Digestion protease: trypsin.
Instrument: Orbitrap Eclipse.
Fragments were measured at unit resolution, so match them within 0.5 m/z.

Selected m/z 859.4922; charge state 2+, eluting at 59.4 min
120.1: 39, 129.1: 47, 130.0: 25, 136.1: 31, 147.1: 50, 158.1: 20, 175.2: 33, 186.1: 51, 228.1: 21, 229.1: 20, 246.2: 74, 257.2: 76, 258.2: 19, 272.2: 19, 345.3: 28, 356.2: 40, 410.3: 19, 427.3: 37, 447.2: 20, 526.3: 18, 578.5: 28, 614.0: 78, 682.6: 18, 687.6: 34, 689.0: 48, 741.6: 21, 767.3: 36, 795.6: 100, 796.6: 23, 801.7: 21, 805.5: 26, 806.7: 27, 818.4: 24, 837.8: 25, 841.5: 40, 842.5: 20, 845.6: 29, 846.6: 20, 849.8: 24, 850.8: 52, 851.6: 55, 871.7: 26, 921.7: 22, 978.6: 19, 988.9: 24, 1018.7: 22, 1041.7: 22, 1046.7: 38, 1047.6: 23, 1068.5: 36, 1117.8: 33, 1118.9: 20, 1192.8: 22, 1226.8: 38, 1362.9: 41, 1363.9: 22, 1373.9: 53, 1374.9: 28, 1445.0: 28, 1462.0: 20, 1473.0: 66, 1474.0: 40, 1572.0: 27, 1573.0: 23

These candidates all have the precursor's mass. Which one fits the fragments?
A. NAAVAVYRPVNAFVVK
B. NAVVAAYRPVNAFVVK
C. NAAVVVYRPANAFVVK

The answer is A, NAAVAVYRPVNAFVVK. b and y ions that find a matching peak: 22 for A, 17 for B and 18 for C.

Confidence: firm
Fragment annotation:
F immonium: 120.1
y1-H2O: 129.1
Y immonium: 136.1
y1: 147.1
a2: 158.1
b2: 186.1
y2-H2O: 228.1
y2: 246.2
b3: 257.2
y3: 345.3
b4: 356.2
b5-NH3: 410.3
b5: 427.3
b6: 526.3
b11^2: 578.5
b12^2: 614.0
b13^2: 687.6
y14^2: 767.3
b8: 845.6
b8 iso1: 846.6
precursor-H2O^2: 850.8
b10: 1041.7
y10: 1192.8
b12: 1226.8
y12: 1362.9
y12 iso1: 1363.9
b13: 1373.9
b13 iso1: 1374.9
y13-NH3 or a14: 1445.0
y13: 1462.0
b14: 1473.0
b14 iso1: 1474.0
b15: 1572.0
b15 iso1: 1573.0